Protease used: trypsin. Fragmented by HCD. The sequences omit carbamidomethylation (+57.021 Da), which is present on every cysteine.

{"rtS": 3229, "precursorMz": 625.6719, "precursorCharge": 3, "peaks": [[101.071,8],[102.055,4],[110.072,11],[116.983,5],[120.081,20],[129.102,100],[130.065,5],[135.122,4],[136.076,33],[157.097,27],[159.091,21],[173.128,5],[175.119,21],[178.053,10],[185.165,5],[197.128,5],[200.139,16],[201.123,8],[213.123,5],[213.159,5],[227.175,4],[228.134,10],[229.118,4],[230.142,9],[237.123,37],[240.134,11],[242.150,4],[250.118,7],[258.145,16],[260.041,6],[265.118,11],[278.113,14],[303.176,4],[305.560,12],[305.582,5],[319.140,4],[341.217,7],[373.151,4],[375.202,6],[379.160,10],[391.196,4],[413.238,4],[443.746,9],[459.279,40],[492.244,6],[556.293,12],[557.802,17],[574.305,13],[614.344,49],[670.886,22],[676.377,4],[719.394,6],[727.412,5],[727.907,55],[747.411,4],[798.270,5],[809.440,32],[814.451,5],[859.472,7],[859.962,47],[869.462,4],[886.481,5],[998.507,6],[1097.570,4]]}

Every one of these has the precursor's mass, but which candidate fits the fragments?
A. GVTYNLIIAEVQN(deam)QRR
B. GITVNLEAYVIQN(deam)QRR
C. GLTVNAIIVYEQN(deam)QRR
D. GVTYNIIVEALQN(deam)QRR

Result: D, GVTYNIIVEALQN(deam)QRR. The counts of b and y ions that match are 12 for A, 5 for B, 4 for C and 14 for D.

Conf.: very strong
Ions assigned: a2 = 129.102, y12^2+ = 727.907, y10^2+ = 614.344, y14^2+ = 859.962, y3 = 459.279, TY-CO internal = 237.123, imm. Y = 136.076, y13^2+ = 809.440, b2 = 157.097, y11^2+ = 670.886, y1 = 175.119, y9^2+ = 557.802, NI-CO internal = 200.139, b3 = 258.145, YN internal = 278.113, y4 = 574.305, y4-H2O = 556.293, b3-H2O = 240.134, TY internal = 265.118, TYN internal = 379.160, NI internal = 228.134, y3^2+ = 230.142, y7^2+ = 443.746, VT internal = 201.123, imm. Q = 101.071, NII internal = 341.217, YN-CO internal = 250.118, y12-NH3^2+ = 719.394, TYNI internal = 492.244, y8-NH3 = 998.507, y7 = 886.481, IV internal = 213.159, VT-CO internal = 173.128, IV-CO internal = 185.165, VE internal = 229.118, y7-NH3 = 869.462, imm. E = 102.055, y9-NH3 = 1097.570, LQ internal = 242.150, YNI internal = 391.196, II internal = 227.175, IVEA internal = 413.238